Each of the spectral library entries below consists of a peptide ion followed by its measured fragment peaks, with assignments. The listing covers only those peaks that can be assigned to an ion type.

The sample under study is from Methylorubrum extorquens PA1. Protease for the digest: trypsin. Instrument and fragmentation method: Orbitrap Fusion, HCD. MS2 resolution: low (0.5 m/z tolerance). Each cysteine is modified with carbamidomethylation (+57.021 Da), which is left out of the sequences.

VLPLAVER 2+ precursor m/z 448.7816
175.16 (122) y1, 185.15 (488) a2, 213.14 (117) b2, 287.13 (28) y2-NH3, 304.12 (44) y2, 342.66 (999) y6++, 403.24 (110) y3, 404.23 (15) y3 isotope
474.21 (956) y4, 475.28 (170) y4 isotope, 587.37 (472) y5, 588.32 (67) y5 isotope, 667.44 (24) y6-NH3, 684.47 (808) y6, 685.43 (201) y6 isotope
Reliability: high, 99%